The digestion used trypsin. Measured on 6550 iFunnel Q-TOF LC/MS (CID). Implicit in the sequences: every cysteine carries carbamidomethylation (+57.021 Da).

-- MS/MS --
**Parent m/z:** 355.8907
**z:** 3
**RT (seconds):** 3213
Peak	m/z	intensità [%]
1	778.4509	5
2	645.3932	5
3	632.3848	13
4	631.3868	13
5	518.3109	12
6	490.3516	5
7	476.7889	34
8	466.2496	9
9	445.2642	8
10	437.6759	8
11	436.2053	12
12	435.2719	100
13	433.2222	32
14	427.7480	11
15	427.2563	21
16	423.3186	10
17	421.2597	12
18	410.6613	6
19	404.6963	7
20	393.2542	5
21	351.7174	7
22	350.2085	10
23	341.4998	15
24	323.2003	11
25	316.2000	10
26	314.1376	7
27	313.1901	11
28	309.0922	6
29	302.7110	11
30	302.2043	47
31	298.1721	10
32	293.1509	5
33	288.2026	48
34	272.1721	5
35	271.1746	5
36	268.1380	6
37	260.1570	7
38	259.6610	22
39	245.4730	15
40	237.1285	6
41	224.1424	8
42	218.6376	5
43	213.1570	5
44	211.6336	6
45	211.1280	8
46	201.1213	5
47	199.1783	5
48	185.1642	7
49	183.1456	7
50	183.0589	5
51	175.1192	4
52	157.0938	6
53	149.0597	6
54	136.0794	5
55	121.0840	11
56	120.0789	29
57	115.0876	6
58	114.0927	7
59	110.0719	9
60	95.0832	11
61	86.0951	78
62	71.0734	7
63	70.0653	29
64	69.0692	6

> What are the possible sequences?
LPGHILFLR - probable

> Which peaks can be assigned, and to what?
imm P at 70.07; imm L/I at 86.10; imm H at 110.07; imm F at 120.08; y1 at 175.12; a2 at 183.15; b5²⁺ at 259.66; y2-NH3 at 271.17; y2 at 288.20; b6²⁺ at 316.20; p-NH3³⁺ at 350.21; y3 at 435.27; y8²⁺ at 476.79; b5 at 518.31; b6 at 631.39; b7 at 778.45

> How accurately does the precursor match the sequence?
By calculation the m/z is 355.8904, which means an error of +0.7 ppm.